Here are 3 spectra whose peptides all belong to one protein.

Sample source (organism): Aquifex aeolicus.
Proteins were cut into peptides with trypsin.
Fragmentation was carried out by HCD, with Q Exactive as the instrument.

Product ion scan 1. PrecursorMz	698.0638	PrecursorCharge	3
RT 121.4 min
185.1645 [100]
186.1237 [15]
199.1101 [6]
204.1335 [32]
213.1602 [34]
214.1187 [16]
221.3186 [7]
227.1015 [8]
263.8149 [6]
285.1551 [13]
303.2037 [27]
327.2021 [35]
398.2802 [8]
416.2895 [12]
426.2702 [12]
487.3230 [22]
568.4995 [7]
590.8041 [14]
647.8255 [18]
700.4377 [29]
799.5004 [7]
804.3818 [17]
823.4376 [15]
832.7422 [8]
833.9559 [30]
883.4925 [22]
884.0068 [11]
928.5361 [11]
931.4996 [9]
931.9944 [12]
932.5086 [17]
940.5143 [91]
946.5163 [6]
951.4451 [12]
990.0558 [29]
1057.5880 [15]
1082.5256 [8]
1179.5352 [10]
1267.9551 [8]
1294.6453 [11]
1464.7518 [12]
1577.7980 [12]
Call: IVNVLRNPEEEVNVALVGK (near certain)
Fragment matches:
ion	m/z
y2 +GK	204.1335
y3 +V	303.2037
y4 +L	416.2895
y5 +A	487.3230
y7 +NV	700.4377
y8 +V	799.5004
y9 +E	928.5361
y10 +E	1057.5880
y15^2	833.9559
y16^2 +V	883.4925
y17^2 +N	940.5143
y18^2 +V	990.0558
b2 +IV	213.1602
b3 +N	327.2021
b4 +V	426.2702
y2-H2O	186.1237
y17-H2O^2	931.4996
y17-NH3^2	931.9944
a2	185.1645
int(VN)	214.1187
int(PE)	227.1015
int(NVA)	285.1551

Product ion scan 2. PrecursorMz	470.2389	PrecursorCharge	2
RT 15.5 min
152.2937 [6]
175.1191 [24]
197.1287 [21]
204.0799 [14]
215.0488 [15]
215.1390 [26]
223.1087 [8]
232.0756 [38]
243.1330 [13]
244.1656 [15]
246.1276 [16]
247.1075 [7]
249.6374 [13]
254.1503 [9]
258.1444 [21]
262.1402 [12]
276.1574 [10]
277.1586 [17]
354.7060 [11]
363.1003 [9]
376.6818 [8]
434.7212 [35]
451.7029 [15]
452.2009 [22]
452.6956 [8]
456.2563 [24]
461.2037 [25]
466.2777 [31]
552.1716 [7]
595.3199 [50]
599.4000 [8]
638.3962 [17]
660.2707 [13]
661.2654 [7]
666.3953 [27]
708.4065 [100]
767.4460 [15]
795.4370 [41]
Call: AC[Carbamidomethyl]LEYKR (near certain)
Fragment matches:
ion	m/z
y1 +R	175.1191
y3 +YK	466.2777
y4 +E	595.3199
y5 +L	708.4065
y5^2	354.7060
y6^2 +C[Carbamidomethyl]	434.7212
b2 +AC[Carbamidomethyl]	232.0756
a2	204.0799

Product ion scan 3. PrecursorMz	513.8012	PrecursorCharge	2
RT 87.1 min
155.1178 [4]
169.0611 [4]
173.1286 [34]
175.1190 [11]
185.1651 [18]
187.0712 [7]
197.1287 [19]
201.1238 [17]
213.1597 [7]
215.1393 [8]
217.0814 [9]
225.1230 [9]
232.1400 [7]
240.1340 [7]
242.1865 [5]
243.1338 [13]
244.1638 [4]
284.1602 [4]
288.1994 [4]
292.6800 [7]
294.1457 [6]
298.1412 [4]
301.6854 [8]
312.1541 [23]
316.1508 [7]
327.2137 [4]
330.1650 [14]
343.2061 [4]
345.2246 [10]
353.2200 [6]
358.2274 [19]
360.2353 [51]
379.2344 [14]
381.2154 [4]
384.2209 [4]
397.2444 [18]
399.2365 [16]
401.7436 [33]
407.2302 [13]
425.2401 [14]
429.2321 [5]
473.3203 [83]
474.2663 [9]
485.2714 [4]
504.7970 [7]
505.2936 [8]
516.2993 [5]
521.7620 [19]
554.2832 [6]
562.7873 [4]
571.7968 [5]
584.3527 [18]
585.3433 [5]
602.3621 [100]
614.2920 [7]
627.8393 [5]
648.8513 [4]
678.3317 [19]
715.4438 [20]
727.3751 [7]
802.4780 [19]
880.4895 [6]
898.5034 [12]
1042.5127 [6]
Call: [Gln->pyro-Glu]-QLSLELGRK (near certain)
Fragment matches:
ion	m/z
y3 +GRK	360.2353
y4 +L	473.3203
y5 +E	602.3621
y5^2	301.6854
y6 +L	715.4438
y6^2	358.2274
y7 +S	802.4780
y7^2	401.7436
b2 +[Gln->pyro-Glu]-QL	225.1230
b3 +S	312.1541
b4 +L	425.2401
b5 +E	554.2832
b8 +LGR	880.4895
y3-NH3	343.2061
y5-H2O	584.3527
y5-H2O^2	292.6800
b3-H2O	294.1457
b4-H2O	407.2302
a2	197.1287
a3	284.1602
a4	397.2444
precursor-H2O^2	504.7970
int(LS-CO)	173.1286
int(LS)	201.1238
int(LE-CO)	215.1393
int(LE)	243.1338
int(LGR)	327.2137
int(SLE)	330.1650

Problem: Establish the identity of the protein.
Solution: CTP synthase (pyrG, O67353).

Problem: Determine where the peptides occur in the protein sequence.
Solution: QLSLELGRK (158-166), IVNVLRNPEEEVNVALVGK (278-296), ACLEYKR (522-528).

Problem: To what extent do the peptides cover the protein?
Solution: Coverage by residue: 35 of 531 (7%).